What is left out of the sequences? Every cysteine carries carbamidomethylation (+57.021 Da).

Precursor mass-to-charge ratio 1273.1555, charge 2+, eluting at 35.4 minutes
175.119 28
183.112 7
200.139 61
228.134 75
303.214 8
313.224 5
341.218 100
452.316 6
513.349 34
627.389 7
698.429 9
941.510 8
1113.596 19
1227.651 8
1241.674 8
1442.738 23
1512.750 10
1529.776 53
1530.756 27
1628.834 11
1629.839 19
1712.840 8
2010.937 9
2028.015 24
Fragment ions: y1 +R 175.119; y2 +K 303.214; y4 +PL 513.349; y5 +N 627.389; y6 +A 698.429; y8 +NE 941.510; y10 +TA 1113.596; y11 +N 1227.651; y13 +SQ 1442.738; y14 +S 1529.776; y15 +V 1628.834; b2 +NI 228.134; b3 +L 341.218; y14-NH3 1512.750; y19-CH4SO 2028.015; a2 200.139; a3 313.224; y15+i 1629.839
Candidate: NILITTNM[Oxidation]VSSQNTANEANPLKR (very strong, 99%)
Mods: oxidation on M8
Molecular formula: C105H181N33O38S
Theoretical neutral mass: 2544.2966 Da
Error: -0.1 ppm
Share of listed intensity explained: 88%
Backbone bonds with an ion: 13 of 22
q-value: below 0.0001
From protein: Transcription initiation factor TFIID subunit 9B (TAF9B, Q9HBM6)
Protein positions: 218-240
Species: Homo sapiens
Residues the ladder does not order: N1-I2, I4-M8, S11-Q12, T14-A15, N16-E17, P20-L21

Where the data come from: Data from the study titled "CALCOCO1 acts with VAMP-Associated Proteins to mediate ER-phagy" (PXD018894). The biological source of the sample is Homo sapiens. Experimental condition: strain: Flp-In T-REx HEK293; material: cell lysate; genotype: stable expression of EGFP-CALCOCO1; treatment: bait: EGFP-CALCOCO1; extract: GFP immunoprecipitate. Proteins were subjected to digestion with trypsin. Fragment spectra were generated by HCD and measured on Q Exactive.